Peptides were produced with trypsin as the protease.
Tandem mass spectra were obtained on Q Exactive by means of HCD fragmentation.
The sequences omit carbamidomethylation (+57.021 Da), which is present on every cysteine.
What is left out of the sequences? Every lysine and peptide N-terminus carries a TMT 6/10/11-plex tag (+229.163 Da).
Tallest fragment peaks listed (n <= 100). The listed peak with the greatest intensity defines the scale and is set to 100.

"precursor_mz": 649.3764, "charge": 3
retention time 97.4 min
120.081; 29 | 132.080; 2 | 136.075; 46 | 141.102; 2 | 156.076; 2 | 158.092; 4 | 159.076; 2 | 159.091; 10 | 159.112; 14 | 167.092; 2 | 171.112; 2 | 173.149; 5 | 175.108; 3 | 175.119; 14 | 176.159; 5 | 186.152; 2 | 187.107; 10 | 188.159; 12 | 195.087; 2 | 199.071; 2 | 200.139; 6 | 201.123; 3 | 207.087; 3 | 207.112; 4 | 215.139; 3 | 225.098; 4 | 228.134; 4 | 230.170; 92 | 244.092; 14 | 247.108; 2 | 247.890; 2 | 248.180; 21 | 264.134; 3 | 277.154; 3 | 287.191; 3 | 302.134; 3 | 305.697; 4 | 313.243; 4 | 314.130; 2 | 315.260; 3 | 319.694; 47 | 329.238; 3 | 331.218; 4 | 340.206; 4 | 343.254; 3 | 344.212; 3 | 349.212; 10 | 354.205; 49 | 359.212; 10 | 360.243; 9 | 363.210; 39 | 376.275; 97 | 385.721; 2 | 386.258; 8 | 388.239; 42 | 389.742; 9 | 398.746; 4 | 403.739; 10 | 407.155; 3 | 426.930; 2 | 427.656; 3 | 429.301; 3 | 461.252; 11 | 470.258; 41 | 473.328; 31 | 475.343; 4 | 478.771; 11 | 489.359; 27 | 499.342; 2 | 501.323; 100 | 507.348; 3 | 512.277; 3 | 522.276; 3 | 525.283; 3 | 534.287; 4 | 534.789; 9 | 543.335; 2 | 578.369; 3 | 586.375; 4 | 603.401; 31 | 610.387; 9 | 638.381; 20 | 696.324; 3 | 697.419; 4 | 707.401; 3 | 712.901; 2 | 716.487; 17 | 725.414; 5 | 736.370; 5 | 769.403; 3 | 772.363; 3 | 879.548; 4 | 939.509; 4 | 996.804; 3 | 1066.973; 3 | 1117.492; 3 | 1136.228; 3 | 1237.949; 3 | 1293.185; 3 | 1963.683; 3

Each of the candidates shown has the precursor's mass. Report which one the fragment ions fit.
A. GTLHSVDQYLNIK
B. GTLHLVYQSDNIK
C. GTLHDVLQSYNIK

A

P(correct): 99%
Fragment matches:
* 501.323 = b3
* 376.275 = y1
* 230.170 = intact tag
* 354.205 = b5-H2O++
* 319.694 = b4++
* 136.075 = imm(Y)
* 388.239 = b2
* 470.258 = b7++
* 363.210 = b5++
* 603.401 = y3
* 473.328 = a3
* 489.359 = y2
* 638.381 = b4
* 716.487 = y4
* 159.112 = internal SV-CO
* 244.092 = internal DQ
* 461.252 = b7-H2O++
* 403.739 = b6-H2O++
* 187.107 = internal SV
* 360.243 = a2
* 610.387 = a4
* 200.139 = internal LN-CO
* 725.414 = b5
* 534.287 = b8++
* 225.098 = internal HS
* 586.375 = y3-NH3
* 697.419 = a5
* 228.134 = internal LN
* 879.548 = y5
* 939.509 = b7
* 302.134 = internal SVD
* 525.283 = b8-H2O++
* 207.087 = internal HS-H2O
* 287.191 = b1
* 707.401 = b5-H2O
* 277.154 = internal YL
* 215.139 = internal TL
* 407.155 = internal DQY